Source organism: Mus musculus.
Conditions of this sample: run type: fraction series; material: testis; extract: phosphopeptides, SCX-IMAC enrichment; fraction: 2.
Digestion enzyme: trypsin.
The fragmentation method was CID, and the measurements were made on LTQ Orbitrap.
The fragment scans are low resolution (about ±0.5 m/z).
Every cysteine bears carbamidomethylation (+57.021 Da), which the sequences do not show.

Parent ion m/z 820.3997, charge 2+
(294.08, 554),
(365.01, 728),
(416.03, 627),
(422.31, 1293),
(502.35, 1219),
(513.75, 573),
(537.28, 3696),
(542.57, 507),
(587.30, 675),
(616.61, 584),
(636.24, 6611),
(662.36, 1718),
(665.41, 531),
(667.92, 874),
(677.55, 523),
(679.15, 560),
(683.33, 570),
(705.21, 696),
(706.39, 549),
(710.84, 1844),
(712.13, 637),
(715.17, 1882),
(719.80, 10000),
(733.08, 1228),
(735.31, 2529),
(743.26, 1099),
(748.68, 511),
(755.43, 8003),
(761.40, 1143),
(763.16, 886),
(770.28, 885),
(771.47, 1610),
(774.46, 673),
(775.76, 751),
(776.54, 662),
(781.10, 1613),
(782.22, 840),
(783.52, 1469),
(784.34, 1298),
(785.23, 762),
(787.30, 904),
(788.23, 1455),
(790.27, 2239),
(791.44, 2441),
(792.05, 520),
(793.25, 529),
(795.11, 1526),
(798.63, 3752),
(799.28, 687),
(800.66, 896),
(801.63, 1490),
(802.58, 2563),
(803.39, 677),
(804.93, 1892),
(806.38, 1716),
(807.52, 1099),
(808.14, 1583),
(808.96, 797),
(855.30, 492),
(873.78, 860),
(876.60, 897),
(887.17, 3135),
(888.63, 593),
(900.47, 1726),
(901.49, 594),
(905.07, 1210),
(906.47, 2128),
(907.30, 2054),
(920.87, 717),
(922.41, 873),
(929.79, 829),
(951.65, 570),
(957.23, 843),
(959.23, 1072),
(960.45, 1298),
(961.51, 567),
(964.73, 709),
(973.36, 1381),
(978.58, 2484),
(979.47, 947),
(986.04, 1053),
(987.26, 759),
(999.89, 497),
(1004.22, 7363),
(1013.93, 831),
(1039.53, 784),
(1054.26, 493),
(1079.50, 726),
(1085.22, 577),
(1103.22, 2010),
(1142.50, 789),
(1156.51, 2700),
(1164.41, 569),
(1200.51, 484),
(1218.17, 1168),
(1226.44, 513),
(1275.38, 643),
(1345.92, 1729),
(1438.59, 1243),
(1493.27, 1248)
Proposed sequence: [+43.0058]-SAPDFTATAVVDGAFK
Estimated confidence: 90%
Other possibilities: none
Chemical formula: C73H110N18O25
Calculated mass: 1638.7890 Da
Matched intensity: 43%
Bond coverage: 13 of 15
From protein: Peroxiredoxin-2 (Prdx2, Q61171)
Position in protein: 11-26
Protein's organism: Mus musculus
Order not shown by the fragments: P3-D4, F15-K16
Fragment matches: 294.08 -> y2, 365.01 -> y3, 422.31 -> y4, 537.28 -> y5, 636.24 -> y6, 662.36 -> b6 or y13-H2O++, 705.21 -> a7, 715.17 -> b7-H2O, 719.80 -> y14++, 733.08 -> b7, 735.31 -> y7, 755.43 -> y15++, 806.38 -> y8, 807.52 -> y8 isotope, 887.17 -> b9-H2O, 960.45 -> y10-H2O, 978.58 -> y10, 979.47 -> y10 isotope, 1004.22 -> b10, 1079.50 -> y11, 1200.51 -> b12-H2O, 1226.44 -> y12, 1275.38 -> b13, 1438.59 -> y14